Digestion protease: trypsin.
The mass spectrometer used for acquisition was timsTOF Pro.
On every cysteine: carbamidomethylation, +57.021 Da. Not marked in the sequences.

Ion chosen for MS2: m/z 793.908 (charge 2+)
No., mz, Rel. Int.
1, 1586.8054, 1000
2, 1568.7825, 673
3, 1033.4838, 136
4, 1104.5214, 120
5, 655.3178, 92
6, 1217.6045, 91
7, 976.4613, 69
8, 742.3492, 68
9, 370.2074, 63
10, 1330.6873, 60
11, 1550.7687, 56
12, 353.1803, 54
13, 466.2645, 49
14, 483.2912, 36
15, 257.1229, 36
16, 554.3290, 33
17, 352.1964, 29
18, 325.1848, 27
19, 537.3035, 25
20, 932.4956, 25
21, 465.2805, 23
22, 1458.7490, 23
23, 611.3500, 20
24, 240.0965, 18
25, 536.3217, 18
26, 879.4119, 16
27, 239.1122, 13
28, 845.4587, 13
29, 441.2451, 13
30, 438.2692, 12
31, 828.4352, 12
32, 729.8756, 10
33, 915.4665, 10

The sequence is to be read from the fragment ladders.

The uncharged mass of the precursor at m/z 793.908 (2+) is 1585.801 Da.

From a start of water plus a proton (19.018), the y ions read from the C-terminal end:
y ion 655.3178: +636.3000 = a gap (residues unknown)
y ion 742.3492: +87.0314 = S
y ion 879.4119: +137.0627 = H
y ion 976.4613: +97.0494 = P
y ion 1033.4838: +57.0225 = G
y ion 1104.5214: +71.0376 = A
y ion 1217.6045: +113.0831 = L/I
y ion 1330.6873: +113.0828 = L/I
y ion 1458.7490: +128.0617 = Q
Subtract the last y ion from the whole peptide (MH+): 128.06 = Q

The b series is read from the N-terminus and starts from a proton (1.007):
b2 257.1229: +256.1156 = a mass that would fit Q + Q
b3 370.2074: +113.0845 = L/I
b4 483.2912: +113.0838 = L/I
b5 554.3290: +71.0378 = A
b6 611.3500: +57.0210 = G
b8 845.4587: +234.1087 = a gap that fits A + Y, or F + S, or H + P (order open)
b9 932.4956: +87.0369 = S
Subtract the last b ion from the whole peptide (MH+, less water): 636.30 = a gap (residues unknown)

From these steps alone: QQLLAGPHS<636.3000>. Read L as L or I.

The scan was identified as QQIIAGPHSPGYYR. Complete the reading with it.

The gap of 636.3000 is PGYYR, calculated 636.302.
Total: 1585.800 Da calculated, 1585.801 Da from the precursor.

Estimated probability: 0.99
Interpreted peaks: 655.3178 -> y5 | 742.3492 -> y6 | 879.4119 -> y7 | 976.4613 -> y8 | 1033.4838 -> y9 | 1104.5214 -> y10 | 1217.6045 -> y11 | 1330.6873 -> y12 | 1458.7490 -> y13 | 729.8756 -> y13++ | 257.1229 -> b2 | 370.2074 -> b3 | 483.2912 -> b4 | 554.3290 -> b5 | 611.3500 -> b6 | 845.4587 -> b8 | 932.4956 -> b9 | 239.1122 -> b2-H2O | 240.0965 -> b2-NH3 | 352.1964 -> b3-H2O | 353.1803 -> b3-NH3 | 465.2805 -> b4-H2O | 466.2645 -> b4-NH3 | 536.3217 -> b5-H2O | 537.3035 -> b5-NH3 | 828.4352 -> b8-NH3 | 915.4665 -> b9-NH3 | 1586.8054 -> parent